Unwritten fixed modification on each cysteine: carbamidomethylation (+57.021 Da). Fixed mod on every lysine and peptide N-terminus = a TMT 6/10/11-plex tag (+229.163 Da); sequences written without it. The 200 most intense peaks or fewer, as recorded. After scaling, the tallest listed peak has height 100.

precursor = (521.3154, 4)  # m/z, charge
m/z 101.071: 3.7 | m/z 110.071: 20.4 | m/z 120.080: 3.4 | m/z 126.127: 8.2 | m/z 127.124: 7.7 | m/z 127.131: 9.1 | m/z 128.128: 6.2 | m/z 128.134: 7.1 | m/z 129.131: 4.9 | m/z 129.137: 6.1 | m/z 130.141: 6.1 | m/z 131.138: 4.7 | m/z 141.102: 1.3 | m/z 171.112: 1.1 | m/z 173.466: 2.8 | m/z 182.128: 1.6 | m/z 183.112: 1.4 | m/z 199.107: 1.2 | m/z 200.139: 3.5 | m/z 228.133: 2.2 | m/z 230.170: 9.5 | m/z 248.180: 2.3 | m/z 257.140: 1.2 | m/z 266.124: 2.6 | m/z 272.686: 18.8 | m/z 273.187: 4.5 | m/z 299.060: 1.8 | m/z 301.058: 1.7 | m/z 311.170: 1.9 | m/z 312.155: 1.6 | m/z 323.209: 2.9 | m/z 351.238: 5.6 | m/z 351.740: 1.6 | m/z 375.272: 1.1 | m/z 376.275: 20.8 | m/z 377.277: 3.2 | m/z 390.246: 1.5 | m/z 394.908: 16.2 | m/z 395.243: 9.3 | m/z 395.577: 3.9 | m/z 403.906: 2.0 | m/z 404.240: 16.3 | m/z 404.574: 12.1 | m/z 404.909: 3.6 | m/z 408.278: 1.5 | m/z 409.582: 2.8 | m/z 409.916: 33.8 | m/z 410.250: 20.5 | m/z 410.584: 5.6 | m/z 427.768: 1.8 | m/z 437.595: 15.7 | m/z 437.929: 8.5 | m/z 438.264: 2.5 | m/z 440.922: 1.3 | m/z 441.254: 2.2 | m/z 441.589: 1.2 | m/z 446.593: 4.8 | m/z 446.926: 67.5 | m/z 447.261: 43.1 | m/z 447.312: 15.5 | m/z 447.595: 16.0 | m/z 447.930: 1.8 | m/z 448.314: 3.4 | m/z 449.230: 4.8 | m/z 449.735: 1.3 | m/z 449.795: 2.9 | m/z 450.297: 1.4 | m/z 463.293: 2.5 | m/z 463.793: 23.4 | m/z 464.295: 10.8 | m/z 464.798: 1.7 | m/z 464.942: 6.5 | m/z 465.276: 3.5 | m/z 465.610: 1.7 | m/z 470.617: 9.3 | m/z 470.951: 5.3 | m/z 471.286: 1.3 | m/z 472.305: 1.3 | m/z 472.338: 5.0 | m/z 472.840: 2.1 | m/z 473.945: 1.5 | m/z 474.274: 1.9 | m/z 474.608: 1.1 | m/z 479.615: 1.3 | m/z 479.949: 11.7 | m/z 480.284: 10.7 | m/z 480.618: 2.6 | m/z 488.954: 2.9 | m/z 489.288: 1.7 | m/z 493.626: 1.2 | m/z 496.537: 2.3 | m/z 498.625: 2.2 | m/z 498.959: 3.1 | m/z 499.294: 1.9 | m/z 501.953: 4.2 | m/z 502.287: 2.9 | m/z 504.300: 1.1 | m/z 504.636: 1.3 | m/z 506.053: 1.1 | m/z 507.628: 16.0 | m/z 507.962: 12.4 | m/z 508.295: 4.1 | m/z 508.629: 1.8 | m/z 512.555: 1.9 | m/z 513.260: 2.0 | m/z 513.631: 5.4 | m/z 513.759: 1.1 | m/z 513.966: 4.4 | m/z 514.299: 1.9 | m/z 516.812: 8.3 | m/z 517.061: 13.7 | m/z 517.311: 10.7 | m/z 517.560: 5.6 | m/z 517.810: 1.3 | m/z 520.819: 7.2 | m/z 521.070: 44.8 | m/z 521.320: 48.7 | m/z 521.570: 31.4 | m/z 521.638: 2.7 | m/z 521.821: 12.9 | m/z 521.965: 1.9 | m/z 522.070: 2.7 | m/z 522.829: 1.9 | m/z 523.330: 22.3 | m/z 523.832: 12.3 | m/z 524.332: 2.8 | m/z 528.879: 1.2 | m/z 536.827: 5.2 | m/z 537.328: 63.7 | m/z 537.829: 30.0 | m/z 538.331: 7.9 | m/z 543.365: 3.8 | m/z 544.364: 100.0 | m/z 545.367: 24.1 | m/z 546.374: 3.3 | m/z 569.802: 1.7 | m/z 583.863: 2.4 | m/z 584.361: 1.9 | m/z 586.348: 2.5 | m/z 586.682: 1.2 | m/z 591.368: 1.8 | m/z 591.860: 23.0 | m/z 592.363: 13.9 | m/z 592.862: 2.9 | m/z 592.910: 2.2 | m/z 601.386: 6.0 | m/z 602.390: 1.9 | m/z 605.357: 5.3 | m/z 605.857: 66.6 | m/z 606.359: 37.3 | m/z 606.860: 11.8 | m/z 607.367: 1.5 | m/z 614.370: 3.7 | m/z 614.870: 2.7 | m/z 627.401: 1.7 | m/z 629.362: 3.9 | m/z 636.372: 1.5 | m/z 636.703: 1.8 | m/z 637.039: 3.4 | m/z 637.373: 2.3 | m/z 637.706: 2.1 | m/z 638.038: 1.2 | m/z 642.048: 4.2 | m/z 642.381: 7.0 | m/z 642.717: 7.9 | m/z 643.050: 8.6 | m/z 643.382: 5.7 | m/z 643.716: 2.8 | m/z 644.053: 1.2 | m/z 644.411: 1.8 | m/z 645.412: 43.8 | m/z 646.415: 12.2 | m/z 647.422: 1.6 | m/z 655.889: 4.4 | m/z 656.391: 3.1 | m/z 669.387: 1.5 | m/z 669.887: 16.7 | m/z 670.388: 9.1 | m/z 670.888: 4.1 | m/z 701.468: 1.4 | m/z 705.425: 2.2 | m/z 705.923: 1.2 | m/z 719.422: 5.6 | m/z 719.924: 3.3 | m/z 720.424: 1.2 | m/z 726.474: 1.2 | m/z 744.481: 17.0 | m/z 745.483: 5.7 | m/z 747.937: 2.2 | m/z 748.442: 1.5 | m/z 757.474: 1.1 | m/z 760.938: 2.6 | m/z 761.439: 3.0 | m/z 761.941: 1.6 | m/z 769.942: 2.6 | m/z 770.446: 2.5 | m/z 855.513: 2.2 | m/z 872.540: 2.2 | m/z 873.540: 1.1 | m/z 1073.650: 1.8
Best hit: GGKPQFHQVTPAK
Confidence: near certain, 99%
Modifications: only the fixed ones
Precursor error: -1.4 ppm
Matched intensity: 61%
Observed mass: 2081.232 Da
Marked peaks:
  376.275 y1
  447.312 y2
  544.364 y3
  272.686 y3++
  645.412 y4
  323.209 y4++
  744.481 y5
  872.540 y6
  701.468 b3
  351.238 b3++
  463.793 b5++
  1073.650 b6
  537.328 b6++
  605.857 b7++
  404.240 b7+++
  669.887 b8++
  446.926 b8+++
  719.422 b9++
  479.949 b9+++
  769.942 b10++
  513.631 b10+++
  627.401 y4-H2O
  726.474 y5-H2O
  855.513 y6-NH3
  427.768 y6-H2O++
  760.938 b10-H2O++
  516.812 parent-H2O++++
  517.061 parent-NH3++++
  171.112 int TP-CO
  199.107 int TP
  200.139 int QV-CO
  228.133 int QV
  266.124 int HQ
  101.071 Imm-Q
  110.071 Imm-H
  120.080 Imm-F
  230.170 whole tag
  126.127 reporter
  127.124 reporter
  127.131 reporter
  128.128 reporter
  128.134 reporter
  129.131 reporter
  129.137 reporter
  130.141 reporter
  131.138 reporter
  273.187 y3++ M+1
  351.740 b3++ M+1
  377.277 y1 M+1
  404.574 b7+++ M+1
  404.909 b7+++ M+2
  447.261 b8+++ M+1
  447.595 b8+++ M+2
  447.930 b8+++ M+3
  448.314 y2 M+1
  464.295 b5++ M+1
  464.798 b5++ M+2
  480.284 b9+++ M+1
  480.618 b9+++ M+2
  513.966 b10+++ M+1
  514.299 b10+++ M+2
  517.311 parent-NH3++++ M+1
  517.560 parent-NH3++++ M+2
  517.810 parent-NH3++++ M+3
  537.829 b6++ M+1
  538.331 b6++ M+2
  545.367 y3 M+1
  546.374 y3 M+2
  606.359 b7++ M+1
  606.860 b7++ M+2
  607.367 b7++ M+3
  646.415 y4 M+1
  647.422 y4 M+2
  670.388 b8++ M+1
  670.888 b8++ M+2
  719.924 b9++ M+1
  720.424 b9++ M+2
  745.483 y5 M+1
  761.439 b10-H2O++ M+1
  761.941 b10-H2O++ M+2
  770.446 b10++ M+1
  873.540 y6 M+1

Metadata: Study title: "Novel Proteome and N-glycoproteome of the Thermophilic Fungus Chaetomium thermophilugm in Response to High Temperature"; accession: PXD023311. The specimen is from Thermochaetoides thermophila. Recorded for this sample: strain: CGMCC 3.17990; material: mycelium; medium: CCM medium; time: 3 days growth; temperature: 30, 50 and 55 °C mixed in one TMT set; fraction: 8. Digestion enzyme: trypsin. Acquired on Q Exactive Plus with HCD.